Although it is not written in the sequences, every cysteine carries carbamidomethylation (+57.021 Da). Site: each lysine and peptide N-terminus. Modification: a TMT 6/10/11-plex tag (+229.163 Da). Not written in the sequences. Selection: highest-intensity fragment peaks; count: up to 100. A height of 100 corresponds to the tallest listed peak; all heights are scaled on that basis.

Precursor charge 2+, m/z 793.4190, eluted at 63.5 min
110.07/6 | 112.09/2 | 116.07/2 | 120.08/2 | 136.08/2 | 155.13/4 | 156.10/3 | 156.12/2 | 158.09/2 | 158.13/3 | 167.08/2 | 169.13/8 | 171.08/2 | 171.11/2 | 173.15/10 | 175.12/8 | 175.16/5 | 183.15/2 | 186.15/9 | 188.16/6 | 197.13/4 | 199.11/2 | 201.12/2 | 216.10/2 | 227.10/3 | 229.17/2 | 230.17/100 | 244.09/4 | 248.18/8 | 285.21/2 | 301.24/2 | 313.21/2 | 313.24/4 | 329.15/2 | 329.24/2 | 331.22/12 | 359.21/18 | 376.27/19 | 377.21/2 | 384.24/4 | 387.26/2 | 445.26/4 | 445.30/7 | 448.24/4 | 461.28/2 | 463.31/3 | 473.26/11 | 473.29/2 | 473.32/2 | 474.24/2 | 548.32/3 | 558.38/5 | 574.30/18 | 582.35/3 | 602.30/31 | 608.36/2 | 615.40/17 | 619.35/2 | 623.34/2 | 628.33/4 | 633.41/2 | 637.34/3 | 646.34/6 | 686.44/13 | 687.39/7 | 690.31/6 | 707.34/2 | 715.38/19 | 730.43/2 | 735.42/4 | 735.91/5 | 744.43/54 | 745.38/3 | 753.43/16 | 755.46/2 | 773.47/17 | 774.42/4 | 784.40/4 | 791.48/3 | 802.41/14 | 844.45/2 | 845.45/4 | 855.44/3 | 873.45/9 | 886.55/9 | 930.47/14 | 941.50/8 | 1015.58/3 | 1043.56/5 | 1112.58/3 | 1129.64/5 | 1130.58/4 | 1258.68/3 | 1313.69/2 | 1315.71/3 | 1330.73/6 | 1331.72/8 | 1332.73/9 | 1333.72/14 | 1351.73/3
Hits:
1) ENELSAGLS[+79.9663]K (confidence 0.99)
Chemical formula: C59[13C]8H115N14[15N]2O25P | Theoretical neutral mass: 1584.8166 Da | Error: +4.3 ppm | Explained intensity: 61% | Cleavages seen: 9 of 9 | Source protein: Geminin (GMNN, O75496) | Location: 41-50 | Order not shown by the fragments: none
Marked peaks:
376.27 → y(1)
359.21 → b(1)
473.26 → b(2)
602.30 → b(3)
715.38 → b(4)
802.41 → b(5)
873.45 → b(6)
930.47 → b(7)
1043.56 → b(8)
445.30 → y(2)-H3PO4
558.38 → y(3)-H3PO4
615.40 → y(4)-H3PO4
686.44 → y(5)-H3PO4
773.47 → y(6)-H3PO4
886.55 → y(7)-H3PO4
1129.64 → y(9)-H3PO4
855.44 → b(6)-H2O
1112.58 → b(9)-H3PO4
331.22 → a(1)
445.26 → a(2)
574.30 → a(3)
687.39 → a(4)
774.42 → a(5)
845.45 → a(6)
744.43 → precursor-H3PO4^2
171.11 → internal-GL
201.12 → internal-LS
216.10 → internal-SAG
244.09 → internal-NE
230.17 → intact tag

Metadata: This one is from Homo sapiens. Experimental condition: material: biliary tract cancer cells; strain: KKU-100; time: 15 min; extract: Fe(III)-IMAC phosphopeptide enrichment. Digested with trypsin. The instrument in this experiment was Q Exactive.